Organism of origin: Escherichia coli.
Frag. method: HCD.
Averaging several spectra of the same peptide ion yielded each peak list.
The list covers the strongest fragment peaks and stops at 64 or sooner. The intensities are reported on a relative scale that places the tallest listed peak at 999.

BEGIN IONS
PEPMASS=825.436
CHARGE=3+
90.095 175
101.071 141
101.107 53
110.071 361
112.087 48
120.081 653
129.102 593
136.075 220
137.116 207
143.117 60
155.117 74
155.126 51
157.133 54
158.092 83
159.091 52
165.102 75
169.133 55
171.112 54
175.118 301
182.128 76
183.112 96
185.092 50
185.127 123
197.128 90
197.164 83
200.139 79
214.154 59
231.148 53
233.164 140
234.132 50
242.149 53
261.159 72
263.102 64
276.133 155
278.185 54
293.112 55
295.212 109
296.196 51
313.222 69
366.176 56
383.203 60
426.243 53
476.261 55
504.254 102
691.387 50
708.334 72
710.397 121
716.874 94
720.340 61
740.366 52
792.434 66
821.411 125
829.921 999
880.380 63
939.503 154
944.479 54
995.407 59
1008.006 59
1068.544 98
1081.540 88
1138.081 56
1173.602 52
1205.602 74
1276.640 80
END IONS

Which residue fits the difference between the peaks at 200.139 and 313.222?
Gap 113.083: leucine or isoleucine (L/I), residue mass 113.084.

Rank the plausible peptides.
- KALFQLDPERAHEFTFQQLR: 0.99

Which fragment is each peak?
immonium Q 101.07
a1 101.11
immonium H 110.07
immonium R-NH3 112.09
immonium F 120.08
int AL-CO 157.13
y1-NH3 158.09
y1 175.12
b2-H2O 182.13
b2-NH3 183.11
int AL 185.13
b2 200.14
int QL-CO 214.15
int LF-CO 233.16
int QL 242.15
int LF 261.16
int FQ 276.13
b3-H2O 295.21
b3-NH3 296.20
b3 313.22
int PER 383.20
y5 691.39
y11++ 716.87
int PERAHE 720.34
y6 792.43
y13-NH3++ 821.41
y13++ 829.92
y7 939.50
y16++ 1008.01
y8 1068.54
y17++ 1081.54
y18++ 1138.08
y19++ 1173.60
y9 1205.60
y10 1276.64

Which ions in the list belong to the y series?
y1, y5, y6, y7, y8, y9, y10, y11, y13, y16, y17, y18 and y19.

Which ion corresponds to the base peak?
The ion y13++ accounts for m/z 829.921: the last 13 residues (PERAHEFTFQQLR), charge 2+.